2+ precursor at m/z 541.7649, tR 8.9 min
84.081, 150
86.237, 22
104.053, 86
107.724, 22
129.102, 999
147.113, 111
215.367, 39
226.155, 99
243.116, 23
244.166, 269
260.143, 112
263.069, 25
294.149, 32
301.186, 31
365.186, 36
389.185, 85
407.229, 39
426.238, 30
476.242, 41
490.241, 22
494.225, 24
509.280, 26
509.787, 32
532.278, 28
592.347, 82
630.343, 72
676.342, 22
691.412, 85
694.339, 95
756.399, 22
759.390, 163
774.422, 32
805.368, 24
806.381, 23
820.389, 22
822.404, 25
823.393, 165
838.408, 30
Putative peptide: MKQ[Deamidated]TVEAM[Oxidation]K
Conf.: 99%
PTMs: deamidation on Q3 and oxidation on M8; Calculated mass: 1081.5148 Da; Mass error: +0.4 ppm; Matched intensity: 71%; Bond coverage: 8 of 8; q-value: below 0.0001; Protein: Inter-alpha-trypsin inhibitor heavy chain H2 (ITIH2, P19823); Position in protein: 326-334; Protein's organism: Homo sapiens; Neutral mass: 1081.515 Da; Order taken from the database: none
Fragment matches:
84.081: imm K-NH3
104.053: imm M
129.102: y1-H2O
147.113: y1
243.116: b2-NH3
260.143: b2
294.149: y2
301.186: y3-CH4SO
365.186: y3
389.185: b3
476.242: y8++
490.241: b4
494.225: y4
630.343: y6-CH4SO
676.342: y6-H2O
694.339: y6
759.390: y7-CH4SO
805.368: y7-H2O
823.393: y7

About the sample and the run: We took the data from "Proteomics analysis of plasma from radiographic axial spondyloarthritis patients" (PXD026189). The sample comes from Homo sapiens. Recorded for this sample: material: depleted plasma; treatment: adalimumab; clinical group: axial spondyloarthritis, non-responder. Digestion was done with trypsin. The experiment used Q Exactive HF as its mass spectrometer.